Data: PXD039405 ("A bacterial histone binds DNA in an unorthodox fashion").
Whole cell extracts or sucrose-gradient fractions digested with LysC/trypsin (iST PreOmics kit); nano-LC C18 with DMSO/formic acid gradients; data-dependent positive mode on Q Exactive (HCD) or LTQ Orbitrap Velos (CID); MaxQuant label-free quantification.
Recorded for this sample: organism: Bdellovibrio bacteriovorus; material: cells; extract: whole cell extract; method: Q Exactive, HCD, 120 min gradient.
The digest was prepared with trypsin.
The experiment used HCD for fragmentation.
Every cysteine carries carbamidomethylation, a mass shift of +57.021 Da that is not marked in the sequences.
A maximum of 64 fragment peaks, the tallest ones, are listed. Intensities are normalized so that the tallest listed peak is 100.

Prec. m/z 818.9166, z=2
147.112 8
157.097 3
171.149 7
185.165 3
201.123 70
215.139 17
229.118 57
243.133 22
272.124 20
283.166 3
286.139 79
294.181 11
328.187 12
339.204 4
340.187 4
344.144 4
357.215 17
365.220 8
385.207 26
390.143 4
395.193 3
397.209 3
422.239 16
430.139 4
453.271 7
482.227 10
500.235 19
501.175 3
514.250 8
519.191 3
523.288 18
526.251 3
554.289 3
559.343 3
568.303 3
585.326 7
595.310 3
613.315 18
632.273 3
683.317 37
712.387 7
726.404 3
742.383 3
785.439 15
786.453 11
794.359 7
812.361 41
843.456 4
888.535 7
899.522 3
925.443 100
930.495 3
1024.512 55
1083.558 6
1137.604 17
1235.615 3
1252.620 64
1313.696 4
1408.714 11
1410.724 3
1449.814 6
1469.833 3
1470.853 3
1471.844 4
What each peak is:
ion	m/z
y8	925.443
b3	286.139
a2	201.123
y11	1252.620
b2	229.118
y9	1024.512
y7	812.361
y6	683.317
b4	385.207
int. LE	243.133
int. GVD	272.124
b5	500.235
b6	613.315
y5	523.288
y10	1137.604
a4	357.215
int. LE-CO	215.139
y4	422.239
int. VDL	328.187
y13	1408.714
y2	294.181
b5-H2O	482.227
y1	147.112
y3	365.220
a6	585.326
b7	712.387
int. CTGA	390.143
int. GV	157.097
b6-H2O	595.310
Putative peptide: DLGVDLVLECTGAFK (firm)
Mods: only the fixed ones
Molecular formula: C72H117N17O24S
Monoisotopic mass: 1635.8178 Da
Precursor error: +0.5 ppm
Matched intensity: 83%
Bond coverage: 13 of 14
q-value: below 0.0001
Protein match: Glyceraldehyde-3-phosphate dehydrogenase (B9G79_13380, A0A1Z3NAJ6)
Taxon: Bdellovibrio bacteriovorus
Measured neutral mass: 1635.819 Da